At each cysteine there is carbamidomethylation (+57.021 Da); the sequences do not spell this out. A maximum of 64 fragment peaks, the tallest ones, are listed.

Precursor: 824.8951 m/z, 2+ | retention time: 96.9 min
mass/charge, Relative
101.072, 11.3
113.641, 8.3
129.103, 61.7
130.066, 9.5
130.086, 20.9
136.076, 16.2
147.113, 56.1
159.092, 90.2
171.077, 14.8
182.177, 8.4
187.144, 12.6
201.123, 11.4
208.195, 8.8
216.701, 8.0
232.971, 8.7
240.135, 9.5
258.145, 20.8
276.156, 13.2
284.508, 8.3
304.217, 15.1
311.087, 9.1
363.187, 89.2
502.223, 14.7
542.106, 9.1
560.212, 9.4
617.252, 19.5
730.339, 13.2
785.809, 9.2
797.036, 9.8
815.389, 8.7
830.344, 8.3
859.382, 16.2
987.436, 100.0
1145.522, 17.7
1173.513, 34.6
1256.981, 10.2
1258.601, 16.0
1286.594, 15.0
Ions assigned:
147.113 → y1 +K
276.156 → y2 +E
363.187 → y3 +S
502.223 → b4
617.252 → b5 +D
730.339 → b6 +L
859.382 → b7 +E
987.436 → b8 +Q
1173.513 → b9 +W
1286.594 → b10 +I
129.103 → y1-H2O
130.086 → y1-NH3
258.145 → y2-H2O
1145.522 → a9
1258.601 → a10
201.123 → int(IS)
101.072 → imm Q
159.092 → imm W
Possible sequences: {"RETDDLEQWISEK": 0.99}
Formula: C70H109N19O27
Precursor mass error: +1.0 ppm
Bond coverage: 9 of 12
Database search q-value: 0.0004
Protein: Spectrin beta chain, erythrocytic (SPTB, P11277)
Species: Homo sapiens
Measured neutral mass: 1647.776 Da
Residues the ladder does not order: R1-D4

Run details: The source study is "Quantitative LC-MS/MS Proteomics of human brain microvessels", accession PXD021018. Source organism: Homo sapiens. Label-free quantitative proteomics of microvessels isolated from human brain samples to measure drug-metabolizing enzymes, transporters and other proteins for use in physiologically based pharmacokinetic models. The samples are individual donor brains. Sample details: material: brain microvessels; extract: tryptic peptides (FASP). The protease here was trypsin. Measured on Q Exactive HF (HCD).